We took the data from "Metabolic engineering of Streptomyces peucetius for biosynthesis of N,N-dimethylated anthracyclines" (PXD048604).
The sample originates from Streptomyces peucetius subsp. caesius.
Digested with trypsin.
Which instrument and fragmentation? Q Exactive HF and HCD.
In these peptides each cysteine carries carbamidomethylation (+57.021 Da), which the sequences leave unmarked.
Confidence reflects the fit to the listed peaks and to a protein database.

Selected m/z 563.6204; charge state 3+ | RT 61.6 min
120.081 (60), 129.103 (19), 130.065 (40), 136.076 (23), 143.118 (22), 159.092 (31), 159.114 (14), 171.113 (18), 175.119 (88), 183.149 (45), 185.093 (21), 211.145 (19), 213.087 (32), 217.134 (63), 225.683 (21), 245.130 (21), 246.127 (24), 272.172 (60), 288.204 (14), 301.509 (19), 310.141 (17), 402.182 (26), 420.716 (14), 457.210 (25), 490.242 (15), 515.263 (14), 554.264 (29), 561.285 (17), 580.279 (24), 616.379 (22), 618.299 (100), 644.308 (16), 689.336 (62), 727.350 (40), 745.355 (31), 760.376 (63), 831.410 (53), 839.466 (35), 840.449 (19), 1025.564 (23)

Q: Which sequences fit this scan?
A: CLGALETLAAAGAWER
Chance of being right: 99%

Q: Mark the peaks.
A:
* 143.12 = internal LG-CO
* 159.09 = Imm-W
* 171.11 = internal LG
* 175.12 = y1
* 246.13 = a2
* 402.18 = b4
* 490.24 = y3
* 515.26 = b5
* 561.29 = y4
* 618.30 = y5
* 644.31 = b6
* 689.34 = y6
* 727.35 = b7-H2O
* 745.36 = b7
* 760.38 = y7
* 831.41 = y8